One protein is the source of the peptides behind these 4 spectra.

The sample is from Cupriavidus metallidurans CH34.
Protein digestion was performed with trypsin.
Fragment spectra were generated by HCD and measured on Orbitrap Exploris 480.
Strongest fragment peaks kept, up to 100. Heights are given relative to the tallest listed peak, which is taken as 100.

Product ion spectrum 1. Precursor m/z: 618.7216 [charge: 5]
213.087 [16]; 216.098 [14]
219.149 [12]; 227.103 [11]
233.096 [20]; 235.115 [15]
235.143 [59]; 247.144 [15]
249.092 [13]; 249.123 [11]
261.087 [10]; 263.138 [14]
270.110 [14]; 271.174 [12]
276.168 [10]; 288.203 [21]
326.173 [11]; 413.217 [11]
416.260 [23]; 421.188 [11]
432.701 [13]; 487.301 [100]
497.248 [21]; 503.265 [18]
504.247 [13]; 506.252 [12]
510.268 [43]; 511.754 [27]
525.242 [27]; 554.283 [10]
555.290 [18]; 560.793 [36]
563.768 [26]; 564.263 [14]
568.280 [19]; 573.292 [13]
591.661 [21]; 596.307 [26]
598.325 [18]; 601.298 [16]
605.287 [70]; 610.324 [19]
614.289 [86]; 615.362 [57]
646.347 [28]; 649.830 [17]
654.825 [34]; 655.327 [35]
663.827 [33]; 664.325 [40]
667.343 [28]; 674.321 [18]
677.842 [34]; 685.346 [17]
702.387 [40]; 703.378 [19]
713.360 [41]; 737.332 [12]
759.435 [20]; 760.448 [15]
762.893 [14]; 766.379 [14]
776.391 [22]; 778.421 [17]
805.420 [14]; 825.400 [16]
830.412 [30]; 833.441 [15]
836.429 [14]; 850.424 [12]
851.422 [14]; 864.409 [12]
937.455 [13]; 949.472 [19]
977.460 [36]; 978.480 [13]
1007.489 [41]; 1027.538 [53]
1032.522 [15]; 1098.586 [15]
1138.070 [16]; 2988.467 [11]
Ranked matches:
1. YVDGRPHSVDTVVLSTQHAPDISQAQIR	99%
Marked peaks: 487.301 = y4, 614.289 = b11 2+, 605.287 = b11-H2O 2+, 235.143 = a2, 615.362 = y5, 1027.538 = y9, 713.360 = b13 2+, 664.325 = b12 2+ isotope, 702.387 = y6, 655.327 = b12-H2O 2+ isotope, 654.825 = b12-H2O 2+, 663.827 = b12 2+, 563.768 = b10 2+, 416.260 = y3, 776.391 = y14 2+, 497.248 = b9-H2O 2+, 288.203 = y2, 598.325 = y5-NH3, 825.400 = b7, 1138.070 = b21 2+, 213.087 = internal PD, 1098.586 = y10, 263.138 = b2, 216.098 = internal SQ, 506.252 = b9 2+, 271.174 = y2-NH3, 326.173 = internal PDI

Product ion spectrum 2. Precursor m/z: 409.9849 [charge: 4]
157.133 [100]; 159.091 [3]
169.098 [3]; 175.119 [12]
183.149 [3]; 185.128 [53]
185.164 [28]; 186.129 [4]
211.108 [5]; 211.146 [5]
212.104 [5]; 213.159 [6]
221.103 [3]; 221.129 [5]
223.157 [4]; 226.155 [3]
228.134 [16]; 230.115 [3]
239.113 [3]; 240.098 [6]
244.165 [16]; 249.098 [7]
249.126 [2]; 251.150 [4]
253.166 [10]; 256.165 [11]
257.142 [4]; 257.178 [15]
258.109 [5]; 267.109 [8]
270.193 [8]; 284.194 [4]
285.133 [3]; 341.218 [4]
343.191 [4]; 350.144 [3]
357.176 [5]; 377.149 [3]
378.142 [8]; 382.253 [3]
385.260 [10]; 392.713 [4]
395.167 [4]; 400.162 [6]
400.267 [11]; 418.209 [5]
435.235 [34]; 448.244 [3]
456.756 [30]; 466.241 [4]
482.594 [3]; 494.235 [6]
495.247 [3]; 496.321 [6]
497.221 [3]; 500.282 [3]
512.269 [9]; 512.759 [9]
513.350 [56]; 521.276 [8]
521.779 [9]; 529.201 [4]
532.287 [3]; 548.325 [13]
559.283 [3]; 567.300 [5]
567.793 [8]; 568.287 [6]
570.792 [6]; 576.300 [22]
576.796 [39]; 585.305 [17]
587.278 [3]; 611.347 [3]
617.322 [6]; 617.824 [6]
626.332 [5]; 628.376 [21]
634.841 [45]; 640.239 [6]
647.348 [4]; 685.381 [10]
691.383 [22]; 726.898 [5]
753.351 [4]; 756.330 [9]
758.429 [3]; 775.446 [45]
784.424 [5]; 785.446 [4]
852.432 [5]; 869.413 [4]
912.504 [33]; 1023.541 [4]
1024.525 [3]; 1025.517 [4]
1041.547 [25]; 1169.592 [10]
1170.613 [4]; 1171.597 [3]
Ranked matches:
1. IAALVQEHFDLRPK	99%
Marked peaks: 157.133 = a2, 513.350 = y4, 185.128 = b2, 775.446 = y6, 634.841 = y10 2+, 576.796 = y9-NH3 2+, 912.504 = y7, 456.756 = y7 2+, 185.164 = internal LV-CO, 1041.547 = y8, 576.300 = y9-H2O 2+, 691.383 = y11 2+, 628.376 = y5, 585.305 = y9 2+, 228.134 = internal VQ, 244.165 = y2, 257.178 = y4 2+, 256.165 = b3, 400.267 = y3, 512.759 = y8-NH3 2+, 521.779 = y8 2+ isotope, 512.269 = y8-H2O 2+, 270.193 = internal LR, 267.109 = internal EH, 521.276 = y8 2+, 249.098 = internal EH-H2O, 240.098 = internal QE-H2O, 213.159 = internal LV, 494.235 = internal VQEH, 400.162 = internal HFD, 496.321 = y4-NH3, 357.176 = internal VQE, 258.109 = internal QE, 726.898 = y12 2+, 626.332 = y10-NH3 2+, 395.167 = internal QEH, 341.218 = internal LVQ, 1023.541 = y8-H2O, 284.194 = internal ALV, 529.201 = internal EHFD, 285.133 = internal HF, 226.155 = y2-H2O, 448.244 = y7-NH3 2+, 239.113 = internal EH-CO, 1024.525 = y8-NH3, 532.287 = internal FDLR, 230.115 = internal QE-CO, 382.253 = y3-H2O, 611.347 = y5-NH3

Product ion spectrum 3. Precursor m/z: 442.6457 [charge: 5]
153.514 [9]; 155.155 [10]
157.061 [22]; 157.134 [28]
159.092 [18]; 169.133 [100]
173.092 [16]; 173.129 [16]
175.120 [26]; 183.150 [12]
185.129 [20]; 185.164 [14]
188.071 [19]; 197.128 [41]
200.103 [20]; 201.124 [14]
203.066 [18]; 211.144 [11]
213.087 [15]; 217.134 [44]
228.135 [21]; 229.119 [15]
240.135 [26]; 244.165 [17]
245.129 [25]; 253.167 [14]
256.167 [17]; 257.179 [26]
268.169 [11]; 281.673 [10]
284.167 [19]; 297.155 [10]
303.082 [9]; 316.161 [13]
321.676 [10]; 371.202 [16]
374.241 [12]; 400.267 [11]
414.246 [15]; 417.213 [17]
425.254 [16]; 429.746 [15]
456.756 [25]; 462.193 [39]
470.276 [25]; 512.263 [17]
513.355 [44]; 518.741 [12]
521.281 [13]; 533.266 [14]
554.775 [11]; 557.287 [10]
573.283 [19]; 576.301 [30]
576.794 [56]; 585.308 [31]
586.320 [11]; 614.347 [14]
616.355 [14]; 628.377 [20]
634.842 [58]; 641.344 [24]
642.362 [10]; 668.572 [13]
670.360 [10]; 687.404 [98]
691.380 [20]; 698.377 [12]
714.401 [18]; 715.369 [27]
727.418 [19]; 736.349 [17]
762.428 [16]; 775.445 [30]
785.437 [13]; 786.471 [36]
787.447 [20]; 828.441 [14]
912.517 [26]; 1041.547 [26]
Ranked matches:
1. ISDEKIAALVQEHFDLRPK	99%
Marked peaks: 634.842 = y10 2+, 576.794 = y9-NH3 2+, 513.355 = y4, 585.308 = y9 2+, 775.445 = y6, 576.301 = y9-H2O 2+, 912.517 = y7, 257.179 = y4 2+, 1041.547 = y8, 456.756 = y7 2+, 628.377 = y5, 691.380 = y11 2+, 573.283 = b5, 256.167 = internal IAA, 244.165 = y2, 512.263 = y8-H2O 2+, 173.129 = a2, 762.428 = y13 2+, 828.441 = b8, 201.124 = b2, 521.281 = y8 2+, 400.267 = y3, 670.360 = y17 3+

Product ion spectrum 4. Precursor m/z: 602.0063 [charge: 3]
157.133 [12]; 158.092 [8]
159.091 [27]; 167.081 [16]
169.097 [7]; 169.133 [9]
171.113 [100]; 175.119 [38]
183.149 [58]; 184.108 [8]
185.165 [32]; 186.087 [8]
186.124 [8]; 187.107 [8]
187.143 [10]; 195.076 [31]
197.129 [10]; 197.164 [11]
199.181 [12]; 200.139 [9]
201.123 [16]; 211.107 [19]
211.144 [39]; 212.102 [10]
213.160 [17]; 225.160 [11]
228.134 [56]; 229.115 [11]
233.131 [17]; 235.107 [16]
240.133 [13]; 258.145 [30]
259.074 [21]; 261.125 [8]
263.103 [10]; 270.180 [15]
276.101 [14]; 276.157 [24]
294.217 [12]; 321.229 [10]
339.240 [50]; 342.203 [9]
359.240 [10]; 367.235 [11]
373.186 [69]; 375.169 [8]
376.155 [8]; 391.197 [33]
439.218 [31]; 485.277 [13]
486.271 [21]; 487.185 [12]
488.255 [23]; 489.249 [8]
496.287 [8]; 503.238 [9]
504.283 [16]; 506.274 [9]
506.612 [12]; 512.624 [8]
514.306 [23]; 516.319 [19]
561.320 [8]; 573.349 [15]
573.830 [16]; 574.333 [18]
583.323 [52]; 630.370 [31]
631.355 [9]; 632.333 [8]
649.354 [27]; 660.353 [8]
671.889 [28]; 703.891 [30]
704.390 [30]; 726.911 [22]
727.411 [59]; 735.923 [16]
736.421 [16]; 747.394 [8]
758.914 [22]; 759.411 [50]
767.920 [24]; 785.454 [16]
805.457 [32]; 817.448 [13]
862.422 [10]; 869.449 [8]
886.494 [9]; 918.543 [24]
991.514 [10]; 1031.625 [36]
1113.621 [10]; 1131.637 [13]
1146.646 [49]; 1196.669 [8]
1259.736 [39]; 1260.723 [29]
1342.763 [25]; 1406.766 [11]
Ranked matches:
1. GIVQM(+15.99)LDLLRPIYEK	99%
Marked peaks: 171.113 = b2, 759.411 = y12-NH3 2+, 1146.646 = y9, 1259.736 = y10, 1031.625 = y8, 805.457 = y6, 630.370 = y10 2+, 439.218 = y3, 704.390 = y11 2+ isotope, 703.891 = y11 2+, 258.145 = y2-H2O, 671.889 = y11-CH4SO 2+, 649.354 = y5, 918.543 = y7, 767.920 = y12 2+, 276.157 = y2, 488.255 = internal IVQM(+15.99), 758.914 = y12-H2O 2+, 211.107 = y3-H2O 2+, 516.319 = y8 2+, 574.333 = y9 2+ isotope, 736.421 = y12-CH4SO 2+ isotope, 785.454 = y13-CH4SO 2+, 573.830 = y9 2+, 735.923 = y12-CH4SO 2+, 270.180 = b3, 817.448 = y13 2+, 1406.766 = y11, 342.203 = internal LDL, 631.355 = y5-H2O, 869.449 = b8-NH3, 375.169 = internal VQM(+15.99), 632.333 = y5-NH3, 376.155 = internal M(+15.99)LD

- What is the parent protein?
  S-adenosylmethionine synthase (metK, Q1LS34).

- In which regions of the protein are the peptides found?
  YVDGRPHSVDTVVLSTQHAPDISQAQIR (176-203), ISDEKIAALVQEHFDLRPK (323-341), IAALVQEHFDLRPK (328-341), GIVQMLDLLRPIYEK (342-356).

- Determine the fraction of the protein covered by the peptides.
  The protein has 387 residues and they cover 62 of them (16%).